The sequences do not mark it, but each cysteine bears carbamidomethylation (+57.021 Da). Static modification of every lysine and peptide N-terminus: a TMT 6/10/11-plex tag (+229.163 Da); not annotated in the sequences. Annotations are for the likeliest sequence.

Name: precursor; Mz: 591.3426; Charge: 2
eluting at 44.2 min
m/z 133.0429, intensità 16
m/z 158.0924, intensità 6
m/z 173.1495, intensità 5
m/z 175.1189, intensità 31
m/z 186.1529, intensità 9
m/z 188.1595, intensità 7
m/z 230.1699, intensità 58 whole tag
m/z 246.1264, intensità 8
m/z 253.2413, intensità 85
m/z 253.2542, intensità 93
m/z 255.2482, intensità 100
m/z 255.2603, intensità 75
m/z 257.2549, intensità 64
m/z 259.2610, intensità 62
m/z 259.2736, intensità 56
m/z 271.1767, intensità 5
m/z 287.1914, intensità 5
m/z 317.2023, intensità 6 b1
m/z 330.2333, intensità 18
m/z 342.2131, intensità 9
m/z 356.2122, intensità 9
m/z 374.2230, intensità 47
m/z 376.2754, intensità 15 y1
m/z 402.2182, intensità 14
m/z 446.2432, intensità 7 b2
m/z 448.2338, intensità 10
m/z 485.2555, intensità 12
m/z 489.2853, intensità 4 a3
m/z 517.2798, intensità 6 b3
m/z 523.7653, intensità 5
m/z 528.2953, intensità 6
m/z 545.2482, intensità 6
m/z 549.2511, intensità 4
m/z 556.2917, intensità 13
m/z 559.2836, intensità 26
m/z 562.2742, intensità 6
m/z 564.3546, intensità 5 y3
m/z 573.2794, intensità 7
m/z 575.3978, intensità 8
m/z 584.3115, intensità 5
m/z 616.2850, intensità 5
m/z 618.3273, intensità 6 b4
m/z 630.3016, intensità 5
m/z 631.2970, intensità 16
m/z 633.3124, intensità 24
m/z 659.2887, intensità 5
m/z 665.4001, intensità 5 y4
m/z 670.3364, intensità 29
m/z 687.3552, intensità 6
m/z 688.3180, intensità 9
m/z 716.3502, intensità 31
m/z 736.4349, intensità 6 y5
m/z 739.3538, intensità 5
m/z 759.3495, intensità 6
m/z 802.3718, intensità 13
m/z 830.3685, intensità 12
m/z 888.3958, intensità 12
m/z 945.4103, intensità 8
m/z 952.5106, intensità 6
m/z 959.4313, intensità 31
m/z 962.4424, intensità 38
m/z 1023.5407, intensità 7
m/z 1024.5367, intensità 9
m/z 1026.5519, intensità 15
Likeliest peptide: SEATTSK (fairly high)
Elemental formula: C44[13C]8H90N10[15N]2O18 | Precursor error: +0.1 ppm | Intensity explained: 10% | Bonds covered: 5 of 6 | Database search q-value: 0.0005 | Protein's organism: Mytilus galloprovincialis | Neutral mass: 1180.671 Da

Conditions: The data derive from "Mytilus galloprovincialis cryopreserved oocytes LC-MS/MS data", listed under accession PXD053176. The sample comes from Mytilus galloprovincialis. Experimental condition: material: oocytes; multiplexed conditions: seawater control, DMSO 1.5 M, ethylene glycol 1.5 M, each cryoprotectant with flash freezing or monitored slow freezing; fraction: 3. Digestion protease: trypsin. The spectra were recorded on LTQ Orbitrap Elite.